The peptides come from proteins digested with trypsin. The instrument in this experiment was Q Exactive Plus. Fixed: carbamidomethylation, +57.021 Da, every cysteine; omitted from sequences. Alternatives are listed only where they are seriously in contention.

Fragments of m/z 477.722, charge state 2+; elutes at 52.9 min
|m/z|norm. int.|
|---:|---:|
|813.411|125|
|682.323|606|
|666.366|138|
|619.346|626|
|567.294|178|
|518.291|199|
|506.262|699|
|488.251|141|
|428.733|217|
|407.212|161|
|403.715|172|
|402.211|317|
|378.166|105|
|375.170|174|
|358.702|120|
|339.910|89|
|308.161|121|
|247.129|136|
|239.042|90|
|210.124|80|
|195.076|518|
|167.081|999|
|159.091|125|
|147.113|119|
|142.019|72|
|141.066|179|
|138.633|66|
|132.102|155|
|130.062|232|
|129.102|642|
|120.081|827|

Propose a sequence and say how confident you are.
AS(ph)PIKMDL - confident

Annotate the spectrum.
- 132.102: y1
- 141.066: b2-98
- 239.042: b2
- 247.129: y2
- 358.702: y6(2+)
- 375.170: KMD internal
- 378.166: y3
- 428.733: prec-98(2+)
- 488.251: y4-18
- 506.262: y4
- 619.346: y5